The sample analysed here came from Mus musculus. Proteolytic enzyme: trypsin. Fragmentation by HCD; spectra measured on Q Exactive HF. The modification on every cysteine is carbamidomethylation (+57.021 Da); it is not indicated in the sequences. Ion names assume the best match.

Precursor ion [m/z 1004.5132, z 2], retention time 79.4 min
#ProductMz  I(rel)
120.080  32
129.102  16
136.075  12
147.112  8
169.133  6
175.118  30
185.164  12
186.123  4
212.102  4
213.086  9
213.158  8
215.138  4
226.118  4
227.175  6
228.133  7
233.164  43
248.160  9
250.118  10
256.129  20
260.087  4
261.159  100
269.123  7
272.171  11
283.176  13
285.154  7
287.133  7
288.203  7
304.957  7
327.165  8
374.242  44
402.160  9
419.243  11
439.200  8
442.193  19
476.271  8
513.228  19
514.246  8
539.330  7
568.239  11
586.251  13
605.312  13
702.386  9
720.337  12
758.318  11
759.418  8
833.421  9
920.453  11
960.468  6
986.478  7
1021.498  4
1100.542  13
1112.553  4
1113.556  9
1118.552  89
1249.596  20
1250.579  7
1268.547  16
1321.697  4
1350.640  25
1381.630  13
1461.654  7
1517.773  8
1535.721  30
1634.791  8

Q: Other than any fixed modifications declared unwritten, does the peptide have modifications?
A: No reportable modification.

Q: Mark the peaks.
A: 147.112 (y1 +K), 248.160 (y2 +T), 476.271 (y4 +DL), 605.312 (y5 +E), 720.337 (y6 +D), 833.421 (y7 +L), 920.453 (y8 +S), 1021.498 (y9 +T), 1118.552 (y10 +P), 1249.596 (y11 +M), 1350.640 (y12 +T), 1535.721 (y14 +GQ), 1634.791 (y15 +V), 261.159 (b2 +FL), 374.242 (b3 +L), 129.102 (y1-H2O), 1100.542 (y10-H2O), 233.164 (a2), 185.164 (int(LV-CO)), 213.158 (int(LV)), 215.138 (int(LT)), 227.175 (int(LL)), 269.123 (int(GQT-H2O)), 285.154 (int(VGQ)), 287.133 (int(GQT)), 514.246 (int(PTSLD)), 120.080 (imm(F))

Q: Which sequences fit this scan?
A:
#1 FLLVGQTMPTSLDEDLTK	very strong

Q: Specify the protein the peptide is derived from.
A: Ubiquitin carboxyl-terminal hydrolase 24 (Usp24, B1AY13), residues 1242 to 1259.

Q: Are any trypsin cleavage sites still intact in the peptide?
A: It has none.

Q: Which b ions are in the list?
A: b2 and b3.

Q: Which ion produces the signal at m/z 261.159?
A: The ion at m/z 261.159 is b2, corresponding to the first 2 residues (FL), charge 1+.